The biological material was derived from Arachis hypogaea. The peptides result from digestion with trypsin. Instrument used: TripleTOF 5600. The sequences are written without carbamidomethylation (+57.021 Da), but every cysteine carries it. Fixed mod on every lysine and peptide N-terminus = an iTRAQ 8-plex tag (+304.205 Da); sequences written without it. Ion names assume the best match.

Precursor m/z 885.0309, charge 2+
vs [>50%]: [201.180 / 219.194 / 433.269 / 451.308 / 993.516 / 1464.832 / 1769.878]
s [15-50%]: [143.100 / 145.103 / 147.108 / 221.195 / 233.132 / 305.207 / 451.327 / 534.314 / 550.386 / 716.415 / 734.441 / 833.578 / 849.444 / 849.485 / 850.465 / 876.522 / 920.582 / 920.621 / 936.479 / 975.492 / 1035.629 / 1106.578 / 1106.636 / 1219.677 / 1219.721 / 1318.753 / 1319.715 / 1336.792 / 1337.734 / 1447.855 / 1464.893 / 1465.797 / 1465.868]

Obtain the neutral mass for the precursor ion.
1768.047 Da [(m/z − 1.00728) × 2].

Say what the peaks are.
451.33 is y1, 550.39 is y2, 833.58 is y5, 920.62 is y6, 1035.63 is y7, 1336.79 is y10, 433.27 is b1, 534.31 is b2, 734.44 is b4, 936.48 is b6, 993.52 is b7, 1106.58 is b8, 1219.68 is b9, 1318.75 is b10, 716.42 is b4-H2O, 975.49 is b7-H2O, 876.52 is prec-NH3^2

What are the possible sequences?
QTSIDSGILVK, 99%

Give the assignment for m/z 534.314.
It is b2 at m/z 534.314: the first 2 residues (QT), charge 1+.

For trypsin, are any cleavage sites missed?
Zero missed sites.

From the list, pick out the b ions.
b1, b2, b4, b6, b7, b8, b9 and b10.

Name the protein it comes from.
Phosphotransferase (Ahy_B06g079825, A0A444YG84), residues 182 to 192.